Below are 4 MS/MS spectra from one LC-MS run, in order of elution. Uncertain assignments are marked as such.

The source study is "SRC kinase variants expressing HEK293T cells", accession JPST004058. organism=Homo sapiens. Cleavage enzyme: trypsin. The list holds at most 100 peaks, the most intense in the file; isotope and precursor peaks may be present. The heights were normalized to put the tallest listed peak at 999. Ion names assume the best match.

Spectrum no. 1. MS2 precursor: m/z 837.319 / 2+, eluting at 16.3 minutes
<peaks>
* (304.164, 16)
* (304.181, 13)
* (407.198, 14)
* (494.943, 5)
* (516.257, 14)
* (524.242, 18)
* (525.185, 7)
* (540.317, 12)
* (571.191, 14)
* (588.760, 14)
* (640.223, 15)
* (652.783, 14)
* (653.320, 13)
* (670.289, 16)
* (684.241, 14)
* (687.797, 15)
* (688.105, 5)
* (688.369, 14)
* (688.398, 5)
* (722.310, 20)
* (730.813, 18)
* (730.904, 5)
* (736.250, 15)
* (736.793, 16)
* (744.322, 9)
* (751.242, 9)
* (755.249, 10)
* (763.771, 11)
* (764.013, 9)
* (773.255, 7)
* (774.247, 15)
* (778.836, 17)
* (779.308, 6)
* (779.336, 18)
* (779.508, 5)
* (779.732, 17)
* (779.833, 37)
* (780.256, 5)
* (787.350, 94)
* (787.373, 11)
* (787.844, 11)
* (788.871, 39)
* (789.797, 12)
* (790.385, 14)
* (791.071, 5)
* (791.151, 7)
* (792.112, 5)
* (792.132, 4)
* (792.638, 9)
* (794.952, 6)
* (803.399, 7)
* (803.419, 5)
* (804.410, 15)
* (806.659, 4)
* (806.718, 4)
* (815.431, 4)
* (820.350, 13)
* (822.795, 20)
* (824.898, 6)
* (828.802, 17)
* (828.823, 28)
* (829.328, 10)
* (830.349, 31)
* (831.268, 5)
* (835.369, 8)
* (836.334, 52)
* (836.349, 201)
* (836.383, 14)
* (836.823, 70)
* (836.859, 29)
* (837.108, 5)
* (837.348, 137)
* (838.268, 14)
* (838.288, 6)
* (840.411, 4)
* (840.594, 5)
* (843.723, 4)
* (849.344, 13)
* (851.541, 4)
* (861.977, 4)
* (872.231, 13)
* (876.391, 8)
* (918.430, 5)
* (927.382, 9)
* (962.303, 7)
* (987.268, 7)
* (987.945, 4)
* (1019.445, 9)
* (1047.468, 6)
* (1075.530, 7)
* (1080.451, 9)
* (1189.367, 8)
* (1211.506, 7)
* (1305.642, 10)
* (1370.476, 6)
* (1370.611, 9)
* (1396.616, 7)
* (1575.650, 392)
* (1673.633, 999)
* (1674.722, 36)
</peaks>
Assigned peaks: prec 1673.633 | y8++ 524.242 | y12-H3PO4++ 730.813 | prec-NH3++ 828.802 | y2 304.164 | y10++ 652.783 | y5 688.369 | y9++ 588.760 | y6 803.399 | b7-H3PO4 773.255 | y8 1047.468 | b11 1370.476 | y7 918.430
Rank 1: DSS(ph)QEEDDIRDER
Est. probability: 0.45
Alternative assignments: DS(ph)SQEEDDIRDER (0.45)
Positional isomers that this scan does not fully resolve.
Species: Homo sapiens

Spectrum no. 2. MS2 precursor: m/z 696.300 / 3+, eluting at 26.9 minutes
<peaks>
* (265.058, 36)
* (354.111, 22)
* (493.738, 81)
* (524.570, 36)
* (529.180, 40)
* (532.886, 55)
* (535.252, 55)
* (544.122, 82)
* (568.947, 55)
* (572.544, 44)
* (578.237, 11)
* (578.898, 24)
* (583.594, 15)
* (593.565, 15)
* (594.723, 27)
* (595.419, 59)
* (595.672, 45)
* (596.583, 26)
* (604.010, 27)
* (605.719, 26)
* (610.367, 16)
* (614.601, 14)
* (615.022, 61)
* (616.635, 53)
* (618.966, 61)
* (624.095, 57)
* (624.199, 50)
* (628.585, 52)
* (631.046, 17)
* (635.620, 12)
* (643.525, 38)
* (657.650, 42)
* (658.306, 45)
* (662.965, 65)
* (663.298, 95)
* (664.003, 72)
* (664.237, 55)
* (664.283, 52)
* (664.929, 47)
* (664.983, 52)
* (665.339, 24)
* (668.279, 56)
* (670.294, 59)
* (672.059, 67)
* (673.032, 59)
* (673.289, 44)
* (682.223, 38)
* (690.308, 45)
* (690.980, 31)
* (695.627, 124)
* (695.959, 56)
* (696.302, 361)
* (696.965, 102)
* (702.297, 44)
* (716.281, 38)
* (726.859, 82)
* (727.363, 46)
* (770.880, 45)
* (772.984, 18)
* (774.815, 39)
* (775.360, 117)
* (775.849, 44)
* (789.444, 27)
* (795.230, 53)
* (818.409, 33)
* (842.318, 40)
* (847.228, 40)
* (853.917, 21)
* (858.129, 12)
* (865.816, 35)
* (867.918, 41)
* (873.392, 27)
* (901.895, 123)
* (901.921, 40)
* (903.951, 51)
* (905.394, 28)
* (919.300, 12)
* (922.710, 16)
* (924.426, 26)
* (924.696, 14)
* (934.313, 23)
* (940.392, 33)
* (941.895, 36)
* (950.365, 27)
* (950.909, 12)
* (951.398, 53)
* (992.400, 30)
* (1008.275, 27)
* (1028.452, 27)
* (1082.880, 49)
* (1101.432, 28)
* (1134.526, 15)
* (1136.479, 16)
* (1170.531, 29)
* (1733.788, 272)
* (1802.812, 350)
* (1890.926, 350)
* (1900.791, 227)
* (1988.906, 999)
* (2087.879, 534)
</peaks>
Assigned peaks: prec+++ 696.302 | y16-H3PO4 1802.812 | y15 1733.788 | y16 1900.791 | y13++ 775.360 | y8++ 493.738 | prec-H2O+++ 690.308 | y16-H3PO4++ 901.921 | y16-H2O++ 941.895 | y15-H3PO4++ 818.409 | b10 1101.432 | b3 354.111 | y16++ 950.909
Rank 1: SVS(ph)PSPS(ph)VLSEGRDEPQR
Est. probability: 0.30
Alternative assignments: SVS(ph)PSPSVLS(ph)EGRDEPQR (0.25)
Positional isomers that this scan does not fully resolve.

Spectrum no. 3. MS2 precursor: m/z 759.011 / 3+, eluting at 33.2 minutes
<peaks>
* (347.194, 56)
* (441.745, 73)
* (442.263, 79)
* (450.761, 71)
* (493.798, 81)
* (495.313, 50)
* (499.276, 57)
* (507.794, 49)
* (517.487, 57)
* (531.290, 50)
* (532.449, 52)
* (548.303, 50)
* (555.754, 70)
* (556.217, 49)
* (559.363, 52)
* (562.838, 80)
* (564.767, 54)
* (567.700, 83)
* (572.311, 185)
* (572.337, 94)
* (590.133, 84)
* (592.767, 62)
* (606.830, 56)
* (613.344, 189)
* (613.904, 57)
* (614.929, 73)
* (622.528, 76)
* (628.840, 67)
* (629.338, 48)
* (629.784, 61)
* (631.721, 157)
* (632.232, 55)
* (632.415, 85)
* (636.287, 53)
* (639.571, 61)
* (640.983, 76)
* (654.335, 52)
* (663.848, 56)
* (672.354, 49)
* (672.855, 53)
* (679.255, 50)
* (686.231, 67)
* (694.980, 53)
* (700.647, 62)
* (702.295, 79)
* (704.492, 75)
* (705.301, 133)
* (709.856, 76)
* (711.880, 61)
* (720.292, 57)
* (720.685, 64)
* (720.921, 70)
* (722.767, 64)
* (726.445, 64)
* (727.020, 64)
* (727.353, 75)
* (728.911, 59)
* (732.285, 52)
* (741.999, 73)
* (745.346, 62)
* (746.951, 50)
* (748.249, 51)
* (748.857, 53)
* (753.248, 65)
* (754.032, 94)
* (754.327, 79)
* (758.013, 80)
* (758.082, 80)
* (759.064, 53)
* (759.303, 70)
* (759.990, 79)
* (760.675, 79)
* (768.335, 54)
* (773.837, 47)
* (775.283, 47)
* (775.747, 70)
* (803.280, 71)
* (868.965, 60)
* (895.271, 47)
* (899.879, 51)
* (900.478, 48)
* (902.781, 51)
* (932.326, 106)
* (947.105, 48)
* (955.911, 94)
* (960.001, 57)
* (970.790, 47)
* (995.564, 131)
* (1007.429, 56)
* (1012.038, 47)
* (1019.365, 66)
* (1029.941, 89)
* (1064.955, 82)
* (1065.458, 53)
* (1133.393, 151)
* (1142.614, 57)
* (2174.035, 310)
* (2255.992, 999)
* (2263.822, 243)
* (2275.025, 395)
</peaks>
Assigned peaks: prec 2275.025 | b6 613.344 | y11++ 631.721 | y10 1133.393 | y7-H3PO4 705.301 | b10-H2O 995.564 | y8 932.326 | b18-H2O++ 955.911 | b20++ 1064.955 | b9-H2O++ 441.745 | y7 803.280 | b12++ 628.840 | y9 1019.365 | y13-H2O++ 722.767 | b11 1142.614 | y3 347.194 | b13-NH3++ 663.848 | y6 636.287 | b13++ isotope 672.855 | b20++ isotope 1065.458 | y12-H2O++ 679.255 | b13++ 672.354 | b12++ isotope 629.338 | b9 900.478
Rank 1: RASQGLLSSIENSES(ph)DSSEAK
Est. probability: 0.65
Alternative assignments: RASQGLLSSIENSESDS(ph)SEAK (0.20); RASQGLLSSIENSESDSS(ph)EAK (0.15)
Positional isomers that this scan does not fully resolve.
Species: Homo sapiens

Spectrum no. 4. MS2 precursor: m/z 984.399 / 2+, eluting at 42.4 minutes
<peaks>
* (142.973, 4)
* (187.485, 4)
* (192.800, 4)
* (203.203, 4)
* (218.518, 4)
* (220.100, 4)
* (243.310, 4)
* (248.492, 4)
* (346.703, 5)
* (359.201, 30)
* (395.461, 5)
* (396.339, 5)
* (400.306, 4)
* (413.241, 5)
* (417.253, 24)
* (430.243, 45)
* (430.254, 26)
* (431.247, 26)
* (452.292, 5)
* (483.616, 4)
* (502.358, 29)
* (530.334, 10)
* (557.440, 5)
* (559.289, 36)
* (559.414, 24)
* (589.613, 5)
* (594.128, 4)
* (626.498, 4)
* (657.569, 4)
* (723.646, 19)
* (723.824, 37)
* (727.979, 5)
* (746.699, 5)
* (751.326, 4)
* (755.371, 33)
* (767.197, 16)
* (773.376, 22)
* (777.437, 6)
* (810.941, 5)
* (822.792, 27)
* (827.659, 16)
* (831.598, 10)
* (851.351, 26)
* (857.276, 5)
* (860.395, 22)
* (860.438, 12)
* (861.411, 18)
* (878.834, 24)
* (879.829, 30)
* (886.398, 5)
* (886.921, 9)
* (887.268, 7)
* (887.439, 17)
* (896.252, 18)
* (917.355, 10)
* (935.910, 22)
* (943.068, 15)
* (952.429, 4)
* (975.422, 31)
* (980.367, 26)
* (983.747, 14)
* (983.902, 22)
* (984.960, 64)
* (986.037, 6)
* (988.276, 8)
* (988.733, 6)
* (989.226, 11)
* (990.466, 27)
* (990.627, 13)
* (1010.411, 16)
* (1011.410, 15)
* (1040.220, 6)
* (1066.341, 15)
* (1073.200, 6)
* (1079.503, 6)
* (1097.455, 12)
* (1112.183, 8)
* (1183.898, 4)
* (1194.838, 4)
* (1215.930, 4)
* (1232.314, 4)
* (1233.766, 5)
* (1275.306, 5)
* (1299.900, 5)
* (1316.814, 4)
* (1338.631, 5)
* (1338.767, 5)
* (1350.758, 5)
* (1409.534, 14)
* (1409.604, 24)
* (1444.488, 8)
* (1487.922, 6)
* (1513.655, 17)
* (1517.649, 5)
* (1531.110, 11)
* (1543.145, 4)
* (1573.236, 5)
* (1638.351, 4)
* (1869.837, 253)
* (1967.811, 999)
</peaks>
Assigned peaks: prec 1967.811 | y4 430.243 | y5 559.289 | y7-H2O 755.371 | y3 359.201 | y4 isotope 431.247 | y7 773.376 | b9-H2O 1010.411 | b9-H2O isotope 1011.410 | b12 1409.534 | b10-H3PO4 1097.455 | b5 530.334
Rank 1: VLLGFSS(ph)DES(ph)DVEASPR
Est. probability: 0.35
Alternative assignments: VLLGFS(ph)SDES(ph)DVEASPR (0.35); VLLGFS(ph)S(ph)DESDVEASPR (0.20)
Positional isomers that this scan does not fully resolve.
Species: Homo sapiens